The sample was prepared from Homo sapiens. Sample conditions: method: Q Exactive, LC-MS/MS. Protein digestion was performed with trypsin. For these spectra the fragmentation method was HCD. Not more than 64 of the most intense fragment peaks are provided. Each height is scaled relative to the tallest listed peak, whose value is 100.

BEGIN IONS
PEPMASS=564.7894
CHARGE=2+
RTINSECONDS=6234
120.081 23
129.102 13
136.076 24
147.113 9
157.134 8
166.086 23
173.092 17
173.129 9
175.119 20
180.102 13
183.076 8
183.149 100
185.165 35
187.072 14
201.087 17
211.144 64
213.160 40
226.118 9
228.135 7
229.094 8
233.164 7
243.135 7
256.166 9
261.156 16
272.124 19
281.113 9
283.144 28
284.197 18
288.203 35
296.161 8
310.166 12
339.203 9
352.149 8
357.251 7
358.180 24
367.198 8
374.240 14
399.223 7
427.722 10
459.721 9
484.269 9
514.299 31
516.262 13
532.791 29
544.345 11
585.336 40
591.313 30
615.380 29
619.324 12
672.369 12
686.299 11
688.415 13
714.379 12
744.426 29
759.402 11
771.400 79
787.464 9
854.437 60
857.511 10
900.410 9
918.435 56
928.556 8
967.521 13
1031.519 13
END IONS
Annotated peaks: 175.119 y1 +R, 288.203 y2 +L, 514.299 y4 +PE, 585.336 y5 +A, 714.379 y6 +E, 771.400 y7 +G, 918.435 y8 +M(+15.99), 459.721 y8²⁺, 1031.519 y9 +L, 516.262 y9²⁺, 211.144 b2 +PL, 358.180 b3 +M(+15.99), 854.437 y8-CH4SO, 427.722 y8-CH4SO²⁺, 967.521 y9-CH4SO, 183.149 a2, 532.791 prec-CH4SO²⁺
Call: PLM(+15.99)GEAPELR
Reliability: high
Theoretical neutral mass: 1127.5645 Da | Mass error: -0.2 ppm | Backbone bonds with an ion: 8 of 9 | From protein: Sarcosine dehydrogenase, mitochondrial (SARDH, Q9UL12) | Species: Homo sapiens | Observed mass: 1127.564 Da | Residues the ladder does not order: P7-E8